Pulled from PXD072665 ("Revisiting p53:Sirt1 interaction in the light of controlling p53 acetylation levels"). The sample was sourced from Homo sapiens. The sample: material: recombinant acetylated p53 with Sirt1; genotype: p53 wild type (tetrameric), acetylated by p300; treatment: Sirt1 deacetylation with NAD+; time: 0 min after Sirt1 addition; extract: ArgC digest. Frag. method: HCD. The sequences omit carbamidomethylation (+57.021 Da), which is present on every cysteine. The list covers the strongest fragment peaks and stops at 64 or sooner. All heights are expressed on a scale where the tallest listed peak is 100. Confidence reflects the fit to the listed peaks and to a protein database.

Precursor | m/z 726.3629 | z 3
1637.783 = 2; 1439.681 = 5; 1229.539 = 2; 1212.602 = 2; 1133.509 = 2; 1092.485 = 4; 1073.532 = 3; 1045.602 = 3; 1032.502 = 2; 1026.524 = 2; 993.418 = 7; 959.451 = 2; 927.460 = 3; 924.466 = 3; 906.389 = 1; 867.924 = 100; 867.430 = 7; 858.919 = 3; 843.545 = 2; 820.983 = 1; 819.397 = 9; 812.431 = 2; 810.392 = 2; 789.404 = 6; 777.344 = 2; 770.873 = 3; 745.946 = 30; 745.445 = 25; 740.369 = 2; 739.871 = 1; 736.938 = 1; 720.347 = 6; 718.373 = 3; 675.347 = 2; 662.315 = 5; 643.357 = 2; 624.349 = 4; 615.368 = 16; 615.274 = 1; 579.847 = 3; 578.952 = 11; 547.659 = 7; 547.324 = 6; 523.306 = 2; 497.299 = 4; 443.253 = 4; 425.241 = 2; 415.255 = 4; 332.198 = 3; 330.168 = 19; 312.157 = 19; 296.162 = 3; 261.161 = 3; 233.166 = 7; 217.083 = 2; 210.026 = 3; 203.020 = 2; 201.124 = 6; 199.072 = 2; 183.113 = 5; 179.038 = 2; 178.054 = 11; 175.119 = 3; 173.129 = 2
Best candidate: LSELPPTPLHVSEDSSSPER
Certainty: near certain, 99%
Formula: C93H149N25O35
Calculated monoisotopic mass: 2176.0648 Da
Precursor mass error: +1.0 ppm
Cleavages seen: 14 of 19
Species: Homo sapiens
Measured neutral mass: 2176.067 Da
Specificity: one end was not made by the enzyme
Marked peaks:
  173.13 a2
  175.12 y1
  183.11 b2-18
  199.07 internal-SE-18
  201.12 b2
  217.08 internal-SE
  296.16 internal-PPT
  312.16 b3-18
  330.17 b3
  415.26 a4
  425.24 b4-18
  443.25 b4
  615.27 y11^2+
  643.36 internal-PPTPLH
  662.32 y6
  720.35 y13^2+
  770.87 y14^2+
  777.34 y7
  810.39 y15-18^2+
  819.40 y15^2+
  858.92 y16-18^2+
  867.92 y16^2+
  906.39 y8
  924.47 y17^2+
  993.42 y9
  1032.50 y19^2+
  1092.49 y10
  1229.54 y11
  1439.68 y13
  1637.78 y15